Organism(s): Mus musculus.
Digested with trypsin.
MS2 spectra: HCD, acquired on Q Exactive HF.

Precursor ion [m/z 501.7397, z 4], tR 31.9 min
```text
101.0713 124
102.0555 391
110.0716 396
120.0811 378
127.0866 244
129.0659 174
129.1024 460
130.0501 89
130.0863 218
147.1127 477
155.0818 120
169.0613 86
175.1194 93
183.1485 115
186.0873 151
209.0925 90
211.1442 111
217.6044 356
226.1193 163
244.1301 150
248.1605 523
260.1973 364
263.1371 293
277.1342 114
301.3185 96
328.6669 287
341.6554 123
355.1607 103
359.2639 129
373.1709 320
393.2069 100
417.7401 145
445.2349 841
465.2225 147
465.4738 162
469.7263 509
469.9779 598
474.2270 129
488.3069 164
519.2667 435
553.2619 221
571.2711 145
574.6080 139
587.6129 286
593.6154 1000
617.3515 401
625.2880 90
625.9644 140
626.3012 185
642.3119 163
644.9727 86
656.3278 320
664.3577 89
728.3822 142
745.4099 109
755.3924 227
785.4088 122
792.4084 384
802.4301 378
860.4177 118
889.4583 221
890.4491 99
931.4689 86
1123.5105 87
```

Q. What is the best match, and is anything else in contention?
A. AGPGGTRSAAGSSSGFHSWAR
How sure: 99%

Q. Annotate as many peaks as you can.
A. 101.0713 a2 | 110.0716 imm(H) | 120.0811 imm(F) | 129.0659 b2 | 175.1194 y1 | 226.1193 b3 | 328.6669 y5(2+) | 465.2225 y8-18(2+) | 469.7263 y19(4+) | 469.9779 y19(4+) iso1 | 474.2270 y8(2+) | 519.2667 y4 | 574.6080 y17(3+) | 593.6154 y18(3+) | 625.2880 y12(2+) | 625.9644 y19(3+) | 626.3012 y19(3+) iso1 | 644.9727 y20(3+) | 656.3278 y5 | 860.4177 y7